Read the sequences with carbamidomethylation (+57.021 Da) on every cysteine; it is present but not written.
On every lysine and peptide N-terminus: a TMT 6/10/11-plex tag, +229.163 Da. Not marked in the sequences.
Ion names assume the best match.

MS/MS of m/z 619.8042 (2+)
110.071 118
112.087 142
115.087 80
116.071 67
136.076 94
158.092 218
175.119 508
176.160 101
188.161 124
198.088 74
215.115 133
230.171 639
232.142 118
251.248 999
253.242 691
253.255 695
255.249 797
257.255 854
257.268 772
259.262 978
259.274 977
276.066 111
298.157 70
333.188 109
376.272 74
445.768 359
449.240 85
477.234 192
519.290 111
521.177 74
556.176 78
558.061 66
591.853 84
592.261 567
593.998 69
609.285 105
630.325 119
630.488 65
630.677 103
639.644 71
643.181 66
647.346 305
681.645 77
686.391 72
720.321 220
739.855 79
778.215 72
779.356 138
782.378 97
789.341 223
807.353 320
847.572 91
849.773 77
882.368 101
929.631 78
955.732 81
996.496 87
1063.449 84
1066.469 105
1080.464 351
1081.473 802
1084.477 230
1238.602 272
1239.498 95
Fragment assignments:
y1 175.119
y2 232.142
y3 333.188
y5 519.290
y6 647.346
b2 477.234
b3 592.261
b4 720.321
b5 807.353
y1-NH3 158.092
y2-NH3 215.115
y6-NH3 630.325
b5-H2O 789.341
a2 449.240
a5 779.356
parent 1238.602
imm(R-NH3) 112.087
whole tag 230.171
First choice: SCDQSVTGR (prob. 99%)
Modified residues: only the fixed ones | Theoretical neutral mass: 1237.5924 Da | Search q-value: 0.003 | Protein's organism: Mytilus galloprovincialis | Termini: one end was not made by the enzyme

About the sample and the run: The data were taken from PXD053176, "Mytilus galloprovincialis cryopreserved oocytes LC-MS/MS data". The sample analysed here came from Mytilus galloprovincialis. The sample: material: oocytes; multiplexed conditions: seawater control, DMSO 1.5 M, ethylene glycol 1.5 M, each cryoprotectant with flash freezing or monitored slow freezing; fraction: 1. Digestion was done with trypsin. For these measurements the instrument was LTQ Orbitrap Elite.